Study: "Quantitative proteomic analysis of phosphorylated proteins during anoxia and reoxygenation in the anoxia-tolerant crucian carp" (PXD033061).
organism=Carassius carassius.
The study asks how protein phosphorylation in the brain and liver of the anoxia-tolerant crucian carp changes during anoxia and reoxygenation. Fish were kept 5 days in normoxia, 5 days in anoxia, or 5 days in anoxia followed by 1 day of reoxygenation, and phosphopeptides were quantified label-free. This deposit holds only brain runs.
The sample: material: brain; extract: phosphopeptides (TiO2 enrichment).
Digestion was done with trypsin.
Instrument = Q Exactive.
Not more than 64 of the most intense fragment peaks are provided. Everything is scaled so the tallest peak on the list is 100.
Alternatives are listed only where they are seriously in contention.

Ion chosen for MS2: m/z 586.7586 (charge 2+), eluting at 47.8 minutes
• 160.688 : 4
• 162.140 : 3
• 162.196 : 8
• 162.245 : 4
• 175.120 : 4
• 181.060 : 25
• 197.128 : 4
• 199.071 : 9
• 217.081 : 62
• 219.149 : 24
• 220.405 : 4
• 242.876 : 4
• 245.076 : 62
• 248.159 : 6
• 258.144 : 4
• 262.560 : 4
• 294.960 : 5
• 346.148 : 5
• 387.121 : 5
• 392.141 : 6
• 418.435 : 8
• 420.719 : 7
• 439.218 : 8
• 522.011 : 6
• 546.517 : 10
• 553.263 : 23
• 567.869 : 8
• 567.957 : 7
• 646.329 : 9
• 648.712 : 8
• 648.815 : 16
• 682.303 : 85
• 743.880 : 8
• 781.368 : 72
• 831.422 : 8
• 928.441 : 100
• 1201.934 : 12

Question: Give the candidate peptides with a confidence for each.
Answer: DEFVENYEK, probability 99%

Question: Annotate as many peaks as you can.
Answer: a2+ (217.081); b2+ (245.076); y2-H2O+ (258.144); b3+ (392.141); y3+ (439.218); y4+ (553.263); y5+ (682.303); y6+ (781.368); y7+ (928.441)

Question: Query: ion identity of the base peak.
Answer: m/z 928.441 = y7+; the last 7 residues (FVENYEK), charge 1+.

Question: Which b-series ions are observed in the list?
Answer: b2 and b3.

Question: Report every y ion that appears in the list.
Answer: y3, y4, y5, y6 and y7.

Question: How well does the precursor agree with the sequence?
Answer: The error is -0.6 ppm, given a calculated m/z of 586.7589.